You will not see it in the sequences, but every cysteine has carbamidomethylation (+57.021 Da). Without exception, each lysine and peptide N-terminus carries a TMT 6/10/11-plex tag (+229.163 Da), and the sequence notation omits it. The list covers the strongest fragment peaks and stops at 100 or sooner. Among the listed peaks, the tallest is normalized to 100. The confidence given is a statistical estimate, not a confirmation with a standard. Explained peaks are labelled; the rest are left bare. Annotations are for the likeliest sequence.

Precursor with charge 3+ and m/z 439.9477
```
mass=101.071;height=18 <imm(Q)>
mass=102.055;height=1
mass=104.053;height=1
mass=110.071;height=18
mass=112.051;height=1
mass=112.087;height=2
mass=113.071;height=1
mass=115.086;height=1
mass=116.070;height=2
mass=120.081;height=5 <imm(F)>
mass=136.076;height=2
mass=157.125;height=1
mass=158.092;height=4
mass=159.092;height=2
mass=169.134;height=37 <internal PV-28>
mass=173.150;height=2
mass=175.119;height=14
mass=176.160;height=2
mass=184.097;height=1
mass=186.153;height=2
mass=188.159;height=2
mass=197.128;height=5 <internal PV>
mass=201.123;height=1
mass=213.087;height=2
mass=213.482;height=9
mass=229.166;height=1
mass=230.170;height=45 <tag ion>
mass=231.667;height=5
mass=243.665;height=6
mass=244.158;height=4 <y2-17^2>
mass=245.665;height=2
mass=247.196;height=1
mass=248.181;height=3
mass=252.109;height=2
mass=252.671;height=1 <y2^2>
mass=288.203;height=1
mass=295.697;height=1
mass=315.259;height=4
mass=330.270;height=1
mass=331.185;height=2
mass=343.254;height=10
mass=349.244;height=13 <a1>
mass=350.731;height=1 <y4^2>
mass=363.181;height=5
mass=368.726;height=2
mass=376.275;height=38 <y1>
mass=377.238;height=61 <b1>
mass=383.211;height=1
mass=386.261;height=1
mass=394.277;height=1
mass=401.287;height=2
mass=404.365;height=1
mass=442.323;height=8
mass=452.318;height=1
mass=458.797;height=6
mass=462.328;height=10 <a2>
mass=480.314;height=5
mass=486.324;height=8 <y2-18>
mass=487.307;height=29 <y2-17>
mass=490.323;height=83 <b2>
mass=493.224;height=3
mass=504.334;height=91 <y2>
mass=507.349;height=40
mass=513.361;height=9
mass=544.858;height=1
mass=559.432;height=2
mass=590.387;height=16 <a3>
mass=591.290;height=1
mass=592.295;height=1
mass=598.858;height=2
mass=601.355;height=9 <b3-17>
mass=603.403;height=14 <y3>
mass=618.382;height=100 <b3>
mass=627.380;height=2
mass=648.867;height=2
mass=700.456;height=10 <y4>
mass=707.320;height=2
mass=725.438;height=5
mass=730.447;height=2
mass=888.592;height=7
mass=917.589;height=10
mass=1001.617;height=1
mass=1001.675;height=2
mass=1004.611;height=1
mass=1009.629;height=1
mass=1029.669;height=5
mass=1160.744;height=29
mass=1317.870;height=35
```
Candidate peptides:
1. FLQPVQK (confidence 0.99)
Formula: C57[13C]8H106N12[15N]2O14
Calculated mass: 1316.8222 Da
Precursor error: -0.7 ppm
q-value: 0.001
Protein match: Protein transport protein Sec23A (SEC23A, Q15436)
Protein positions: 229-235
Taxon: Homo sapiens
Stretches of unproven order: none

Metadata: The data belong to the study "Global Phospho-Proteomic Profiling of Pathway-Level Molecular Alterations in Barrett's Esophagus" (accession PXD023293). organism=Homo sapiens. Sample details: material: esophageal biopsy; multiplexed: Barrett's esophagus, paired adjacent normal and non-Barrett's control biopsies. The peptides come from proteins digested with trypsin. Instrument = Q Exactive HF-X. Multiply charged fragments may be listed at their singly charged m/z, since the data were charge-deconvoluted.